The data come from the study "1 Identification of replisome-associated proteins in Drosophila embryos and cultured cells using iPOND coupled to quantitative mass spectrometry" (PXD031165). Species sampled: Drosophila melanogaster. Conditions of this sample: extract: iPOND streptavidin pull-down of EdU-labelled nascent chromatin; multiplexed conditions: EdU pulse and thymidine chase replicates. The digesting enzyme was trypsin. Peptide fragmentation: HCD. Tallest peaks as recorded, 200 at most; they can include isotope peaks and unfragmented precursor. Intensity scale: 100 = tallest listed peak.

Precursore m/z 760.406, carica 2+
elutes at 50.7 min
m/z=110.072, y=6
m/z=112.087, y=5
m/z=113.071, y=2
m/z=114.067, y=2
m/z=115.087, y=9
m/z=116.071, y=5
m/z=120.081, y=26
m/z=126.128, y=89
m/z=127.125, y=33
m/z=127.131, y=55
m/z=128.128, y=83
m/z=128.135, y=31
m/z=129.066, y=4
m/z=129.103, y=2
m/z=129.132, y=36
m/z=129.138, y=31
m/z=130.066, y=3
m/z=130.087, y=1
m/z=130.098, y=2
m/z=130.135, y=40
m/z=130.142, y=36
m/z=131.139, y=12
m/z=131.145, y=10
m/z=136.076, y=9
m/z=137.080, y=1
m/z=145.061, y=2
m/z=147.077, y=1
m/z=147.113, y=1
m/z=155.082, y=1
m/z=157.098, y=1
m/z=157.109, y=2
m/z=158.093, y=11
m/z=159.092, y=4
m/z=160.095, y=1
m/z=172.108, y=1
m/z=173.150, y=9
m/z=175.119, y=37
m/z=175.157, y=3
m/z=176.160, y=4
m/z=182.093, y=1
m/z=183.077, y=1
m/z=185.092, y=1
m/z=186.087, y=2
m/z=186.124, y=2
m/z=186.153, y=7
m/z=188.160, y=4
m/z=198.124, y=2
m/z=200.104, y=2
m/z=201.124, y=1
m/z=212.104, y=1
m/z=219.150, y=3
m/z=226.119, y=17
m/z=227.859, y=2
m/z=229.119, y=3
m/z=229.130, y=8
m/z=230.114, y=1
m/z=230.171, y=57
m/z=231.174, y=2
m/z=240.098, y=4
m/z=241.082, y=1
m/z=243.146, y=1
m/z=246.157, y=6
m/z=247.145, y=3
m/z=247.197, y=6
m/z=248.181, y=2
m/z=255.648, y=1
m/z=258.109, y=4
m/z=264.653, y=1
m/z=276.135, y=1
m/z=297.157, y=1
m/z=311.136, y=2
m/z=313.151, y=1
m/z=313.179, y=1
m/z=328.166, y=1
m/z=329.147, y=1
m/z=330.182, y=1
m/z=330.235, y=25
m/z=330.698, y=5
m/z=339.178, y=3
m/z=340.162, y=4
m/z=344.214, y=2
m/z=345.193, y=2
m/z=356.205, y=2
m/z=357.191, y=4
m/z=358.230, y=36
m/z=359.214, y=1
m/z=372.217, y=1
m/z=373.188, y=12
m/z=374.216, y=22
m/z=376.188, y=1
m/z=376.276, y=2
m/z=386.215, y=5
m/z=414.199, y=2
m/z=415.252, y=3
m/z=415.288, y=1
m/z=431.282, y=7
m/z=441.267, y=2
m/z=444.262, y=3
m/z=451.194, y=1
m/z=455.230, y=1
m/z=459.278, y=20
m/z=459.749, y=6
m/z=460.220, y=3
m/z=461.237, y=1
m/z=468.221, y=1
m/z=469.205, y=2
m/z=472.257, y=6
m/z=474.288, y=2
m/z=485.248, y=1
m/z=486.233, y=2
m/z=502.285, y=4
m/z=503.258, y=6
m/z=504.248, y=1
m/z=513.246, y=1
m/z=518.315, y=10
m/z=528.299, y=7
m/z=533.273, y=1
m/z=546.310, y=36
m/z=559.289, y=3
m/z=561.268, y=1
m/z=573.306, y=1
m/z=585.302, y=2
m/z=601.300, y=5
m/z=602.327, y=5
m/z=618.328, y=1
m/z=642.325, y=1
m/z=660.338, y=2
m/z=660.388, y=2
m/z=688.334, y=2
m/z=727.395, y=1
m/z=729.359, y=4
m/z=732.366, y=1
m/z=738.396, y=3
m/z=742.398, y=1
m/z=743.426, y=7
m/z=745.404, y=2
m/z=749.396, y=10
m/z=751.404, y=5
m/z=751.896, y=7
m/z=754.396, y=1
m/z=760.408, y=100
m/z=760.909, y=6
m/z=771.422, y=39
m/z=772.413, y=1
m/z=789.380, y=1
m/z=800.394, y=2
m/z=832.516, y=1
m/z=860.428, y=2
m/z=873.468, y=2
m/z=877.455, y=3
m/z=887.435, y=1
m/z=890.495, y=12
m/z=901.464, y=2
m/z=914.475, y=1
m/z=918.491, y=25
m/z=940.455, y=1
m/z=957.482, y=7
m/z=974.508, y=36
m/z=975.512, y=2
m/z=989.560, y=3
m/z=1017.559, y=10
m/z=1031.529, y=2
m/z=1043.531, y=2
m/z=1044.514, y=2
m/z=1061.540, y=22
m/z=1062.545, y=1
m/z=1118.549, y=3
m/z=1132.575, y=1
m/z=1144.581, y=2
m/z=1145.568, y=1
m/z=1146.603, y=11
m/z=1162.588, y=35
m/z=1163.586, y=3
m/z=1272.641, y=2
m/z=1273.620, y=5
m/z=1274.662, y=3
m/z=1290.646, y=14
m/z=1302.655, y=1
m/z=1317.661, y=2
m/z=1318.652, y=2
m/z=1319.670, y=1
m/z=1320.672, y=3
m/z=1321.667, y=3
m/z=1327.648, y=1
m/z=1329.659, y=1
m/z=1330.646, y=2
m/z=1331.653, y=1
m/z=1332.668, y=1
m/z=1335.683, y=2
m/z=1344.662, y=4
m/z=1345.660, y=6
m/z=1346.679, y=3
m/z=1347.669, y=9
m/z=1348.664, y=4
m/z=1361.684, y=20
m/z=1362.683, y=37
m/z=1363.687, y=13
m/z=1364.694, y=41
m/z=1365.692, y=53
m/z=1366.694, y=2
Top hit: [TMT6plex]-QTSPQFVEQAR
Match confidence: firm
PTMs: a TMT 6/10/11-plex tag on the N-terminus
Formula: C63[13C]4H107N18[15N]O21
Theoretical neutral mass: 1518.7993 Da
Explained intensity: 74%
Neutral mass: 1518.797 Da
Order taken from the database: none
Marked peaks:
prec^2: 760.41
tag reporter: 126.13
tag reporter: 128.13
cleaved tag: 230.17
tag reporter: 127.13
tag reporter: 130.14
b5: 771.42
y1: 175.12
tag reporter: 129.13
b1: 358.23
b3: 546.31
tag reporter: 130.14
y8: 974.51
y10: 1162.59
tag reporter: 127.13
tag reporter: 128.14
tag reporter: 129.14
immonium F: 120.08
b6: 918.49
a1: 330.24
y9: 1061.54
y3: 374.22
b2: 459.28
internal PQ: 226.12
internal PQF: 373.19
tag reporter: 131.14
a6: 890.50
y1-17: 158.09
b8: 1146.60
b7: 1017.56
tag reporter: 131.15
a3: 518.32
y6: 749.40
y2-17: 229.13
b3-18: 528.30
a5: 743.43
y8-17: 957.48
prec-17^2: 751.90
a2: 431.28
y4: 503.26
y2: 246.16
prec^2 iso1: 760.91
internal PQFV: 472.26
y5: 602.33
internal PQFVE: 601.30
immonium R-17: 112.09
prec-18^2: 751.40
internal EQ-18: 240.10
y3-17: 357.19
internal EQ: 258.11
internal PQFVEQ: 729.36
b9: 1274.66
y7: 877.46
internal FV-28: 219.15
internal FV: 247.15
internal SPQF: 460.22
y10 iso1: 1163.59
a7: 989.56
internal VE: 229.12
b6-17: 901.46
y10-18: 1144.58
b2-18: 441.27
y3-18: 356.21
y8 iso1: 975.51
internal PQ-28: 198.12
internal QA: 200.10
internal EQA-18: 311.14
y7-17: 860.43
y4-17: 486.23
internal TSPQ: 414.20
y9-18: 1043.53
y1-18: 157.11
y5-17: 585.30
cleaved tag iso1: 231.17
y9-17: 1044.51
y10-17: 1145.57
internal FVE: 376.19
internal SPQ: 313.15
internal VE-28: 201.12
internal EQA: 329.15
internal SP: 185.09
internal SP-28: 157.10
internal QA-28: 172.11
internal QF: 276.14
y9 iso1: 1062.55
b5-17: 754.40
internal EQ-28: 230.11
internal QFVE: 504.25
y6-17: 732.37
y4-18: 485.25